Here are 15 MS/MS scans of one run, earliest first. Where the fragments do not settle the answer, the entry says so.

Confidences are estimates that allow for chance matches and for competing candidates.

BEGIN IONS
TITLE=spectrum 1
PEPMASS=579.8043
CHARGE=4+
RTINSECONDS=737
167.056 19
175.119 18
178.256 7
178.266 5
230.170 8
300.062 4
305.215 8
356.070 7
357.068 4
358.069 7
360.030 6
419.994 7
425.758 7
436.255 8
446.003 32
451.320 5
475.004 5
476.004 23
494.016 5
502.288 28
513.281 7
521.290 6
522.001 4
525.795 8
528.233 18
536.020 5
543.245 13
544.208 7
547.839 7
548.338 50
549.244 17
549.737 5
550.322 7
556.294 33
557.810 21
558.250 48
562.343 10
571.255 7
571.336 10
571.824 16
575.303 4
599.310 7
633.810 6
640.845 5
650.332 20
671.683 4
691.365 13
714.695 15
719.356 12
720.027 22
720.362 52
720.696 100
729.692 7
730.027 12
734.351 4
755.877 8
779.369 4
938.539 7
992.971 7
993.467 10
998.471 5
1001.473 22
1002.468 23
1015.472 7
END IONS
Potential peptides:
1) (tmtpro)-SEEERTTEAEK(tmtpro)NER, probability 99%
Annotation: y1 at 175.119, y4 2+ at 425.758, y6 2+ at 525.795, y8 2+ at 640.845, y9 2+ at 691.365, y10 3+ at 513.281, y11 3+ at 556.294, y12 3+ at 599.310, b2 at 521.290, b3 at 650.332, b4 at 779.369, b8 2+ at 633.810, b12 3+ at 671.683, b13 3+ at 714.695, p-H2O 4+ at 575.303, intact tag at 305.215

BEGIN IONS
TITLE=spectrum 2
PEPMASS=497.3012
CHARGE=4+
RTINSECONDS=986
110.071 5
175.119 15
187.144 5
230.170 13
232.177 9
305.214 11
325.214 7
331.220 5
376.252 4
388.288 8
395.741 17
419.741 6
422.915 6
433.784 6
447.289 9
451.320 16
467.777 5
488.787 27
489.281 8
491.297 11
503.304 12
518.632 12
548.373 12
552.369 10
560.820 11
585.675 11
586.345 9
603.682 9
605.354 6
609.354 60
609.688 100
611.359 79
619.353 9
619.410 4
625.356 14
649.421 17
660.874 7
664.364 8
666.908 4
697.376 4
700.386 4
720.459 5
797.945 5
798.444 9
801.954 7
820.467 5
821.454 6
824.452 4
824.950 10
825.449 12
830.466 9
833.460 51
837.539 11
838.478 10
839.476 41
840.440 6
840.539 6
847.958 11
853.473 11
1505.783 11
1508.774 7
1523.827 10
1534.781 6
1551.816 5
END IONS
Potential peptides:
1) (tmtpro)-K(tmtpro)EDREAPTK(tmtpro), probability 90%
Annotation: y1 at 451.320, y2 at 552.369, y3 at 649.421, y3 2+ at 325.214, y4 at 720.459, y6 2+ at 503.304, y7 2+ at 560.820, b2 2+ at 433.784, b3 2+ at 491.297, b5 3+ at 422.915, b5-NH3 2+ at 625.356, b6-NH3 2+ at 660.874, intact tag at 305.214

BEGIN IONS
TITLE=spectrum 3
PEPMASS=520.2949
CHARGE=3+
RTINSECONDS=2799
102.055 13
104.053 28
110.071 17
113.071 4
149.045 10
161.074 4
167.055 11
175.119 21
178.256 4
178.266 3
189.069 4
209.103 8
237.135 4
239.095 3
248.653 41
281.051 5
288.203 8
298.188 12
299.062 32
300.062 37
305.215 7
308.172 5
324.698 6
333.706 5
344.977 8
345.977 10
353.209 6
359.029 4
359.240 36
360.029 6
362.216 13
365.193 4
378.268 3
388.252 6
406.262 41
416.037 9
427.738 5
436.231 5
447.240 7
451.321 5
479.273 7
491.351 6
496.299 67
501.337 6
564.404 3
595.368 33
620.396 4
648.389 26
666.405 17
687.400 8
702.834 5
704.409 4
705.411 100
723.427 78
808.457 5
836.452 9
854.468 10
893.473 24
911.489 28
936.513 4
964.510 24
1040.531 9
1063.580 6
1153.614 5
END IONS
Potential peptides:
1) (tmtpro)-TLEGMGAVHALR, probability 99%
Annotation: y1 at 175.119, y2 at 288.203, y3 at 359.240, y4 at 496.299, y4 2+ at 248.653, y5 at 595.368, y5 2+ at 298.188, y6 at 666.405, y6 2+ at 333.706, y7 at 723.427, y7 2+ at 362.216, y8 at 854.468, y8 2+ at 427.738, y9 at 911.489, y10 at 1040.531, y11 at 1153.614, b1 at 406.262, b3 at 648.389, b4 at 705.411, b5 at 836.452, b6 at 893.473, b7 at 964.510, b8 at 1063.580, y4-NH3 at 479.273, b2-H2O at 501.337, b4-H2O at 687.400, a1 at 378.268, a2 at 491.351, a3 at 620.396, a5 at 808.457, a7 at 936.513, int(GM-CO) at 161.074, int(GM) at 189.069, int(HA) at 209.103, int(VH) at 237.135, int(AVH) at 308.172, int(GAVH) at 365.193, imm(E) at 102.055, imm(M) at 104.053, imm(H) at 110.071, intact tag at 305.215

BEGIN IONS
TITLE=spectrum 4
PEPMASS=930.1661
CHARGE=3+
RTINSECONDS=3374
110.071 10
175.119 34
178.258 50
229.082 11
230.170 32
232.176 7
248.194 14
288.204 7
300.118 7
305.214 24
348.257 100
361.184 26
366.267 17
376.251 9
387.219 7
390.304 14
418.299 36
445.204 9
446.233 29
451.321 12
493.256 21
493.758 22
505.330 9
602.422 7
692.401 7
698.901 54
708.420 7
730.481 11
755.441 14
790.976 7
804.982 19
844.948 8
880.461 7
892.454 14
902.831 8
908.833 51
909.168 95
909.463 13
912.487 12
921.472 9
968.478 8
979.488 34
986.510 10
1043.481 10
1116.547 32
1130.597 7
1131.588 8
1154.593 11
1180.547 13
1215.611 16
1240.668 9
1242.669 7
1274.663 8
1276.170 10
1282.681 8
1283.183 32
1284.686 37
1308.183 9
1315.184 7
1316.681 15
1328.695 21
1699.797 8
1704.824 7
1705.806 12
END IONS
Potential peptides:
1) (tmtpro)-ISGASEK(tmtpro)DIVHSGLAYTM(ox)ER, probability 90%
Annotation: y1 at 175.119, y9 at 1043.481, y10 at 1180.547, b1 at 418.299, b2 at 505.330, b8 2+ at 698.901, b9 2+ at 755.441, b10 2+ at 804.982, y8-CH4SO at 892.454, y9-CH4SO at 979.488, y10-CH4SO at 1116.547, y11-CH4SO at 1215.611, y12-CH4SO at 1328.695, a1 at 390.304, p-CH4SO 3+ at 908.833, imm(H) at 110.071, intact tag at 305.214, p-CH4SO 3+ 13C at 909.168

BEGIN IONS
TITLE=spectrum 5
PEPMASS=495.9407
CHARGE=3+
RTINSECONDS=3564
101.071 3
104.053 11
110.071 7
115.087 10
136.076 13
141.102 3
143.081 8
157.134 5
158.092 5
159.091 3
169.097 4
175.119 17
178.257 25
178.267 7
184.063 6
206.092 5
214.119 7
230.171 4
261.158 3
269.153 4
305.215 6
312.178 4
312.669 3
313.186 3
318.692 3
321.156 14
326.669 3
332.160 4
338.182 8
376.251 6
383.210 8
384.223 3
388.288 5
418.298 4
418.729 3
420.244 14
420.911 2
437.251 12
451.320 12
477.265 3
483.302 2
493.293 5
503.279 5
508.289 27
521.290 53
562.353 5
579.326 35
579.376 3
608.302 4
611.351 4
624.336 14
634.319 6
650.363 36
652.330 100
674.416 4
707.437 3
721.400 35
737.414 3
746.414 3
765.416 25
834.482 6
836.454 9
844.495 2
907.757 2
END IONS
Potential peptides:
1) (tmtpro)-DTMLAAAAVYR, probability 99%
Annotation: y1 at 175.119, y2 at 338.182, y3 at 437.251, y4 at 508.289, y5 at 579.326, y6 at 650.363, y7 at 721.400, y8 at 834.482, b1 at 420.244, b2 at 521.290, b3 at 652.330, b4 at 765.416, b5 at 836.454, y1-NH3 at 158.092, y2-NH3 at 321.156, b2-H2O at 503.279, b3-H2O at 634.319, a2 at 493.293, a3 at 624.336, int(AA-CO) at 115.087, int(AA) at 143.081, int(AAA) at 214.119, int(AAAV) at 313.186, imm(M) at 104.053, imm(Y) at 136.076, intact tag at 305.215

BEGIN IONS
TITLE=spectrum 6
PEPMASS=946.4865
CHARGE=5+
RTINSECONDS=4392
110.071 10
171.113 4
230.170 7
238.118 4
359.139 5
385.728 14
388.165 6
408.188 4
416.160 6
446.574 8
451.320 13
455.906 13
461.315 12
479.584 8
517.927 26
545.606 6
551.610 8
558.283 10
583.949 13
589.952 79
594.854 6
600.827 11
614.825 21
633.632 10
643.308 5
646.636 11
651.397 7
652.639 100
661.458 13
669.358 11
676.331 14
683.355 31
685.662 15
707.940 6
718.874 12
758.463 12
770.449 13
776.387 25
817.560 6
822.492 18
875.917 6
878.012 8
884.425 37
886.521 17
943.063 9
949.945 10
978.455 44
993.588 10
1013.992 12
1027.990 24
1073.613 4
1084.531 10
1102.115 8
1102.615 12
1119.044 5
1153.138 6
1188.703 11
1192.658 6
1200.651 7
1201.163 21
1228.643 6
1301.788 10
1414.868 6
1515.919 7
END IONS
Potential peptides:
1) (tmtpro)-RPPDAGGC(cam)LHADTDMGVLC(cam)PTGC(cam)TLQQTLLNQERPIK(tmtpro), probability 99%
Annotation: y1 at 451.320, y3 at 661.458, y4 at 817.560, y7 at 1188.703, y7 2+ at 594.854, y8 at 1301.788, y8 2+ at 651.397, y9 at 1414.868, y9 2+ at 707.940, y10 at 1515.919, y10 2+ at 758.463, y11 2+ at 822.492, y12 2+ at 886.521, y13 2+ at 943.063, y14 2+ at 993.588, y16 2+ at 1102.115, y18 2+ at 1201.163, b1 at 461.315, b4 at 770.449, b4 2+ at 385.728, b8 2+ at 558.283, b9 at 1228.643, b9 2+ at 614.825, b10 2+ at 683.355, b10 3+ at 455.906, b11 2+ at 718.874, b11 3+ at 479.584, b12 2+ at 776.387, b12 3+ at 517.927, b13 3+ at 551.610, b14 2+ at 884.425, b14 3+ at 589.952, b15 2+ at 949.945, b15 3+ at 633.632, b16 2+ at 978.455, b16 3+ at 652.639, b17 2+ at 1027.990, b17 3+ at 685.662, b18 2+ at 1084.531, y12-NH3 2+ at 878.012, y18-NH3 2+ at 1192.658, b14-NH3 2+ at 875.917, a9 at 1200.651, int(C(cam)PT) at 359.139, int(GGC(cam)L) at 388.165, int(C(cam)PTG) at 416.160, imm(H) at 110.071, y16 2+ 13C at 1102.615

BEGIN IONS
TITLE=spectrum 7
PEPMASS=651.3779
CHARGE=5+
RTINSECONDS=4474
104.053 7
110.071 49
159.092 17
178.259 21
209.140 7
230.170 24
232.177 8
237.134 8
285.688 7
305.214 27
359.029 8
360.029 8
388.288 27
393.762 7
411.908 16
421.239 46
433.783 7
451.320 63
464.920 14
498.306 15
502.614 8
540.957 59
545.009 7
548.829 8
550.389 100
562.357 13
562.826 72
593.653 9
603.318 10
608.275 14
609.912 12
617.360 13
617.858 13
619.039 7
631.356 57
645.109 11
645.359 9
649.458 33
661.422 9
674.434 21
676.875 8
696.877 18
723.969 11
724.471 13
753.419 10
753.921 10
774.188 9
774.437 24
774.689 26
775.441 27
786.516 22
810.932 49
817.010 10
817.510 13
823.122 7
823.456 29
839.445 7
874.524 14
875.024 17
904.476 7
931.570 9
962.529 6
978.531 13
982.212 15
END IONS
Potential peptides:
1) (tmtpro)-K(tmtpro)EEEHMIDWVEK(tmtpro)HVVK(tmtpro), probability 99%
Annotation: y1 at 451.320, y2 at 550.389, y3 at 649.458, y4 at 786.516, y4 2+ at 393.762, y5 2+ at 609.912, y6 2+ at 674.434, y7 2+ at 723.969, y8 2+ at 817.010, y8 3+ at 545.009, y9 2+ at 874.524, b2 2+ at 433.783, b3 2+ at 498.306, b4 2+ at 562.826, b5 2+ at 631.356, b5 3+ at 421.239, b6 2+ at 696.877, b6 3+ at 464.920, b7 2+ at 753.419, b7 3+ at 502.614, b8 2+ at 810.932, b8 3+ at 540.957, b12 3+ at 823.122, int(HV-CO) at 209.140, int(HV) at 237.134, int(EK(tmtpro)) at 562.357, int(VEK(tmtpro)) at 661.422, imm(M) at 104.053, imm(H) at 110.071, imm(W) at 159.092, intact tag at 305.214, y7 2+ 13C at 724.471, b7 2+ 13C at 753.921, y8 2+ 13C at 817.510, y9 2+ 13C at 875.024

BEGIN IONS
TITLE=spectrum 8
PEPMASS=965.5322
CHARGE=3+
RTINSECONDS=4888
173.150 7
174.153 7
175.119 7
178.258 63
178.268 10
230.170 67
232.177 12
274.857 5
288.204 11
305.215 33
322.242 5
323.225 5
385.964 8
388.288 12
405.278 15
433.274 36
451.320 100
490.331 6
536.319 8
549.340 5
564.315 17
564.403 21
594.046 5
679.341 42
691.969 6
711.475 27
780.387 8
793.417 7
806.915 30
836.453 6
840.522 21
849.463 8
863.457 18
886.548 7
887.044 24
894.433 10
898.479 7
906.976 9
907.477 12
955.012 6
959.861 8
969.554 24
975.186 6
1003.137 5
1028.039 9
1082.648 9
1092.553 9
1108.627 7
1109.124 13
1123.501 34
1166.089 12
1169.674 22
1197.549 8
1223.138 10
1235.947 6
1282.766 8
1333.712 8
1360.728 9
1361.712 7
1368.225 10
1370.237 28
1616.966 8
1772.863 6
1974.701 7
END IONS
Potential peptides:
1) (tmtpro)-QMDTNNDGK(tmtpro)LSLEEFIK(tmtpro), probability 99%
Annotation: y1 at 451.320, y2 at 564.403, y3 at 711.475, y4 at 840.522, y5 at 969.554, y6 at 1082.648, y7 at 1169.674, y8 at 1282.766, y10 2+ at 886.548, y14 2+ at 1108.627, b1 at 433.274, b2 at 564.315, b3 at 679.341, b4 at 780.387, b5 at 894.433, b7 at 1123.501, b9 2+ at 806.915, b10 2+ at 863.457, b11 2+ at 906.976, b13 2+ at 1028.039, b14 2+ at 1092.553, b15 2+ at 1166.089, y16-NH3 2+ at 1223.138, b12-NH3 2+ at 955.012, a1 at 405.278, a2 at 536.319, p-NH3 3+ at 959.861, int(GK(tmtpro)) at 490.331, intact tag at 305.215, b11 2+ 13C at 907.477, y14 2+ 13C at 1109.124

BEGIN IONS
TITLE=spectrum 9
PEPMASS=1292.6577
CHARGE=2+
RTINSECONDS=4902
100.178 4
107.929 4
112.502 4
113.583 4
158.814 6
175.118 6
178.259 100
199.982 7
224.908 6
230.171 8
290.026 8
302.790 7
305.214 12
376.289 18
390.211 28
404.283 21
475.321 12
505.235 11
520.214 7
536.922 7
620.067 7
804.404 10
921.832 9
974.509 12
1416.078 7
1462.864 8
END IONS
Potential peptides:
1) (tmtpro)-VASENSGLSTC(cam)TVGLWIDAGSR, probability 90%
Annotation: y1 at 175.118, y4 at 390.211, y5 at 505.235, y7 at 804.404, y9 at 974.509, b1 at 404.283, b2 at 475.321, a1 at 376.289, intact tag at 305.214

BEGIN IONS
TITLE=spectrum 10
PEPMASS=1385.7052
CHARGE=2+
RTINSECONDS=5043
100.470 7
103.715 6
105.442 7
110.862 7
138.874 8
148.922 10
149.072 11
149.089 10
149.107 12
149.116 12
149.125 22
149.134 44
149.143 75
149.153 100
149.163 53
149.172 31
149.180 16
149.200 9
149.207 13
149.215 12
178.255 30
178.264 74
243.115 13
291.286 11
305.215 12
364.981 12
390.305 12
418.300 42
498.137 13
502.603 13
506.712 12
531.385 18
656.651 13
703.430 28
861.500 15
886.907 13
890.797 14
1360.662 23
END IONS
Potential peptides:
1) (tmtpro)-LLGDASVSFTDNC(cam)VVGIQANTER, probability 60%
Annotation: y12 at 1360.662, b1 at 418.300, b2 at 531.385, b4 at 703.430, b6 at 861.500, a1 at 390.305, intact tag at 305.215

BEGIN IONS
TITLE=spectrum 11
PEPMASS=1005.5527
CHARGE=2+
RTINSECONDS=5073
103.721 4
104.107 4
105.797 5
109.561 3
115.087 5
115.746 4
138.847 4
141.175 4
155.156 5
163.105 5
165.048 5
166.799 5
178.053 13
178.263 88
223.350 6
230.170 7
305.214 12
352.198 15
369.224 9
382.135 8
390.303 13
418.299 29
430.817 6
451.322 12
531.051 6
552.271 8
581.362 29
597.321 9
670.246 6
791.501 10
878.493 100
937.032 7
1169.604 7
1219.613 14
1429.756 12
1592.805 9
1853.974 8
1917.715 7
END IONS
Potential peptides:
1) (tmtpro)-IYPLPEDPAIPMPPR, probability 90%
Annotation: y3 at 369.224, y5 at 597.321, y8 at 878.493, y11 at 1219.613, y13 at 1429.756, y14 at 1592.805, b1 at 418.299, b2 at 581.362, b4 at 791.501, y3-NH3 at 352.198, a1 at 390.303, int(PLPED) at 552.271, intact tag at 305.214

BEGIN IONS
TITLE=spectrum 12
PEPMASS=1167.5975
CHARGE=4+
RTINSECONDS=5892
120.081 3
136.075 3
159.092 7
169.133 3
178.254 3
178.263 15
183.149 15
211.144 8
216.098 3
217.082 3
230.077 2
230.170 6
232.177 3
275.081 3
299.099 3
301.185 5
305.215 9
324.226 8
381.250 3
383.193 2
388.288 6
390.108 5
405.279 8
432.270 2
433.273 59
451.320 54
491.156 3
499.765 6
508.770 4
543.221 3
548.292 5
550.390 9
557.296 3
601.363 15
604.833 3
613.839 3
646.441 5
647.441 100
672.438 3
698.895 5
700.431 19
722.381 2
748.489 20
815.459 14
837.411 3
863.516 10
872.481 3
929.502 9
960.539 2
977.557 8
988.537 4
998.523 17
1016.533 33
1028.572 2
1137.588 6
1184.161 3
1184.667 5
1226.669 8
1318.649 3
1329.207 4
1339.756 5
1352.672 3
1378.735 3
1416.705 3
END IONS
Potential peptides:
1) (tmtpro)-QPAVDGGSPILGYFIDK(tmtpro)C(cam)EVGTDTWSQC(cam)NDTPVK(tmtpro), probability 99%
Annotation: y1 at 451.320, y2 at 550.390, y3 at 647.441, y3 2+ at 324.226, y4 at 748.489, y5 at 863.516, y6 at 977.557, y7 at 1137.588, y9 at 1352.672, b1 at 433.273, b3 at 601.363, b4 at 700.431, b5 at 815.459, b6 at 872.481, b7 at 929.502, b8 at 1016.533, b10 at 1226.669, b11 at 1339.756, b17 2+ at 1184.161, y6-NH3 at 960.539, b8-H2O at 998.523, a1 at 405.279, a4 at 672.438, a8 at 988.537, int(PI-CO) at 183.149, int(PI) at 211.144, int(SQ) at 216.098, int(TD) at 217.082, int(ND) at 230.077, int(C(cam)N) at 275.081, int(PILG) at 381.250, int(PAVD) at 383.193, int(C(cam)ND) at 390.108, int(C(cam)NDT) at 491.156, int(K(tmtpro)C(cam)E) at 722.381, int(DK(tmtpro)C(cam)E) at 837.411, imm(F) at 120.081, imm(Y) at 136.075, imm(W) at 159.092, intact tag at 305.215, b17 2+ 13C at 1184.667

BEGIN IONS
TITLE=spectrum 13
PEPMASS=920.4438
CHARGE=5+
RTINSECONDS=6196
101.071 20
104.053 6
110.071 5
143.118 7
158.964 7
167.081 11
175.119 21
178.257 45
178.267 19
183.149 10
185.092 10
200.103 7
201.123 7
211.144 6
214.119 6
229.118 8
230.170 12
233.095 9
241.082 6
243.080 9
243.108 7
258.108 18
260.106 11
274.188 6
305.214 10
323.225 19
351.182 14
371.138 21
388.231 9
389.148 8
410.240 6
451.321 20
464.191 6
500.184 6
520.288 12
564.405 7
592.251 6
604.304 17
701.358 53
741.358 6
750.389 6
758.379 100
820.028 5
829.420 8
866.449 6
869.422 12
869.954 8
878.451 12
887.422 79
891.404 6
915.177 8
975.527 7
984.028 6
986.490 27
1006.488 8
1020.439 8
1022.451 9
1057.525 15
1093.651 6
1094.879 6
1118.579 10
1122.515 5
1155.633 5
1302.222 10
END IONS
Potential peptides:
1) (tmtpro)-EMQENDASMQNVVFDYLHATAFQGTPLAQAVEGPSENVR, probability 90%
Annotation: y1 at 175.119, y2 at 274.188, y3 at 388.231, y5 at 604.304, y6 at 701.358, y6 2+ at 351.182, y7 at 758.379, y8 at 887.422, y9 at 986.490, y10 at 1057.525, b7 at 1122.515, y7-NH3 at 741.358, int(PS-H2O) at 167.081, int(PL-CO) at 183.149, int(PS) at 185.092, int(AQ) at 200.103, int(VE-CO) at 201.123, int(PL) at 211.144, int(NV) at 214.119, int(VE) at 229.118, int(QN) at 243.108, int(QE) at 258.108, int(MQ) at 260.106, int(MQE-H2O) at 371.138, int(MQE) at 389.148, int(PLAQ) at 410.240, imm(Q) at 101.071, imm(M) at 104.053, imm(H) at 110.071, intact tag at 305.214

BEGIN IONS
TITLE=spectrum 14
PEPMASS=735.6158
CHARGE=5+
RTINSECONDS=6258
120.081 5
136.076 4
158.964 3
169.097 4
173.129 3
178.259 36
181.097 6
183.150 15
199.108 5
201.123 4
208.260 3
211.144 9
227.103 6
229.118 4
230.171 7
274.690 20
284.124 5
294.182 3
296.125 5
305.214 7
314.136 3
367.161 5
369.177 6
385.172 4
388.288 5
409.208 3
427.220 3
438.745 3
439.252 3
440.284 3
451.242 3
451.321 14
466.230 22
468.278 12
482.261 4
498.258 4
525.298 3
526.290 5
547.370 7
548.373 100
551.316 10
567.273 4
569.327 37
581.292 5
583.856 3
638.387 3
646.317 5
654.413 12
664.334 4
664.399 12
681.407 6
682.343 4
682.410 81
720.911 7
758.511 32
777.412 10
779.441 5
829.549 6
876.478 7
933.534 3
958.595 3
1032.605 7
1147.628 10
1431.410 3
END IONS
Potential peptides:
1) (tmtpro)-YTLPPGVDPTLVSSSLSPEGTLTVEAPLPK(tmtpro), probability 90%
Annotation: y1 at 451.321, y2 at 548.373, y2 2+ at 274.690, y4 at 758.511, y5 at 829.549, y6 at 958.595, b1 at 468.278, b2 at 569.327, b3 at 682.410, b6 at 933.534, b7 at 1032.605, b8 at 1147.628, b2-H2O at 551.316, b3-H2O at 664.399, a1 at 440.284, a3 at 654.413, int(AP) at 169.097, int(SL-CO) at 173.129, int(PT-H2O) at 181.097, int(LP-CO) at 183.150, int(PT) at 199.108, int(SL) at 201.123, int(LP) at 211.144, int(PE) at 227.103, int(VE) at 229.118, int(PEG) at 284.124, int(DPT-H2O) at 296.125, int(DPT) at 314.136, int(PGVD) at 369.177, int(PEGT) at 385.172, int(DPTL) at 427.220, int(PPGVD) at 466.230, int(PEGTL) at 498.258, int(PGVDPT) at 567.273, imm(Y) at 136.076, intact tag at 305.214

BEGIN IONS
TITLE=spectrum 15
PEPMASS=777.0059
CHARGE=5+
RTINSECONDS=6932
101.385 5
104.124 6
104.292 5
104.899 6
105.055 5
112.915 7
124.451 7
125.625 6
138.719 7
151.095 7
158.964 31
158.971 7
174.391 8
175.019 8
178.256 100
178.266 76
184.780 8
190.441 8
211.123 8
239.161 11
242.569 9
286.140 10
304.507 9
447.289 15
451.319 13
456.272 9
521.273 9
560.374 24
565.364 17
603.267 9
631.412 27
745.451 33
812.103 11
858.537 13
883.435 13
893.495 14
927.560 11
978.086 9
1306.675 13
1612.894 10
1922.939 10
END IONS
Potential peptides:
1) (tmtpro)-AAIANLC(cam)IGDLITAIDGEDTSSMTHLEAQNK(tmtpro), probability 90%
Annotation: y1 at 451.319, y2 at 565.364, y5 at 893.495, y13 2+ at 883.435, b2 at 447.289, b3 at 560.374, b4 at 631.412, b5 at 745.451, b6 at 858.537, b13-H2O at 1612.894, int(IGD) at 286.140

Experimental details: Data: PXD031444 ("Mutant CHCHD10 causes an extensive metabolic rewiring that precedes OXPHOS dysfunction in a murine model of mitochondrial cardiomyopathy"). The sample comes from Mus musculus. The sample: material: heart. Peptides were produced with trypsin as the protease. Acquisition details: instrument Orbitrap Fusion Lumos, fragmentation HCD.